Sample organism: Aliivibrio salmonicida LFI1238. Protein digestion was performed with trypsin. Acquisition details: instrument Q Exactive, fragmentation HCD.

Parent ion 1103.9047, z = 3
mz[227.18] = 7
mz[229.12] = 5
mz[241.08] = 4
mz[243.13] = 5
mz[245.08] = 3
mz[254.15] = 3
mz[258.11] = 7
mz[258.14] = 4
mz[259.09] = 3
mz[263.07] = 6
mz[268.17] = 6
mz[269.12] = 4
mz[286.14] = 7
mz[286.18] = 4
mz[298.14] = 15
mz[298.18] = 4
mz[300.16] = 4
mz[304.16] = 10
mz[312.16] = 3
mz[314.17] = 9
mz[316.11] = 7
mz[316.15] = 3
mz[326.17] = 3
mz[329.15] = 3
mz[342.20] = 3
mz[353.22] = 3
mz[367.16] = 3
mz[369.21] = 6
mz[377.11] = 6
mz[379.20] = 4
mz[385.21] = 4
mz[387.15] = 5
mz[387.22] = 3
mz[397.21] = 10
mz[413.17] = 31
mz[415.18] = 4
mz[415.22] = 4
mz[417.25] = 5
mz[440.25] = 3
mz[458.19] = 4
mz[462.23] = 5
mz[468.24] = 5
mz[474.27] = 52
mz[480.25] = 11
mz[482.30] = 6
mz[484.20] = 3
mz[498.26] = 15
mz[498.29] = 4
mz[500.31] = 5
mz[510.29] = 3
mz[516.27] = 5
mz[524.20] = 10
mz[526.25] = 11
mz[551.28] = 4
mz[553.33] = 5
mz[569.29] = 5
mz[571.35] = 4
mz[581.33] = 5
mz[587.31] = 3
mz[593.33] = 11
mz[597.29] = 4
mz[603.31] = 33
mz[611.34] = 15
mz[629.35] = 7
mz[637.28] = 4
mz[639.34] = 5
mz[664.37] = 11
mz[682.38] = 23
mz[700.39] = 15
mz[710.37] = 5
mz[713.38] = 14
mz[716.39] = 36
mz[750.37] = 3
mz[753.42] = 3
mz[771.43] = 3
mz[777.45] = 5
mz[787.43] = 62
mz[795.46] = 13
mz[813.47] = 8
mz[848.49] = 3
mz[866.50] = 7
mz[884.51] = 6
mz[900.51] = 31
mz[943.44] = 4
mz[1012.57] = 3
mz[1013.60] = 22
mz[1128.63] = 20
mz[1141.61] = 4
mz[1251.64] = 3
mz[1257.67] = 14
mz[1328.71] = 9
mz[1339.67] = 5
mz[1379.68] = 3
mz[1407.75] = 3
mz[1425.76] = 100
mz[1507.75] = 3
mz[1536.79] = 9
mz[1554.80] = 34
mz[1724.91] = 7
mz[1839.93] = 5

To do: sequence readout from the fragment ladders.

The 3+ precursor at m/z 1103.9047 corresponds to a neutral mass of 3308.692 Da.

y ladder (C-terminus first), start = water + proton (19.018):
y2 304.16: +285.14 = perhaps E + R, or V + W (order unknown)
y3 417.25: +113.09 = L/I
y4 474.27: +57.02 = G
y5 603.31: +129.04 = E
y6 716.39: +113.08 = L/I
y7 787.43: +71.04 = A
y8 900.51: +113.08 = L/I
y9 1013.60: +113.09 = L/I
y10 1128.63: +115.03 = D
y11 1257.67: +129.04 = E
y12 1328.71: +71.04 = A
y13 1425.76: +97.05 = P
y14 1554.80: +129.04 = E
y16 1724.91: +170.11 = perhaps A + V, or G + L/I (order unknown)
y17 1839.93: +115.02 = D
Last y ion to whole peptide (MH+): 1469.77 = a gap that this step does not resolve

b series, read from the N-terminus, beginning at a proton (1.007):
b? 314.17: +313.16 = a gap that this step does not resolve
b? 415.22: +101.05 = T
b? 516.27: +101.05 = T
b? 629.35: +113.08 = L/I
b? 700.39: +71.04 = A
b? 813.47: +113.08 = L/I
b? 884.51: +71.04 = A
b? 1012.57: +128.06 = Q
b? 1141.61: +129.04 = E

Across the two ladders, b 1141.61 to the complement of y 1839.93: 329.17 = a gap that this step does not resolve

From these steps alone: {313.16}TTLALAQE{329.17}D{170.11}EPAEDLLALEGL{285.14}. Each L may be isoleucine.

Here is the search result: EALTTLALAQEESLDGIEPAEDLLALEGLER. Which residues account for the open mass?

- EAL: calculated 313.164, observed 313.16
- ESL: calculated 329.159, observed 329.17
- GI: calculated 170.106, observed 170.11
- ER: calculated 285.144, observed 285.14
Calculated mass 3308.688 Da; observed 3308.692 Da.

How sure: 99%
Fragment matches:
227.18	internal LL
229.12	internal LD
241.08	internal EE-H2O
243.13	internal IE
245.08	internal ED
258.11	internal QE
259.09	internal EE
286.14	internal LDG
286.18	a3
298.14	internal EPA
300.16	internal GIE
304.16	y2
314.17	b3
316.11	internal AED
316.15	internal SLD
329.15	internal AQE
342.20	internal DLL
387.15	internal QEE
387.22	a4
397.21	b4-H2O
413.17	internal PAED
415.18	internal DGIE
415.22	b4
417.25	y3
458.19	internal AQEE
474.27	y4
498.26	b5-H2O
498.29	y9-H2O++
516.27	b5
526.25	internal PAEDL
603.31	y5
611.34	b6-H2O
629.35	b6
639.34	internal PAEDLL
682.38	b7-H2O
700.39	b7
713.38	y13++
716.39	y6
787.43	y7
795.46	b8-H2O
813.47	b8
866.50	b9-H2O
884.51	b9
900.51	y8
1012.57	b10
1013.60	y9
1128.63	y10
1141.61	b11
1257.67	y11
1328.71	y12
1339.67	b13-H2O
1407.75	y13-H2O
1425.76	y13
1536.79	y14-H2O
1554.80	y14
1724.91	y16
1839.93	y17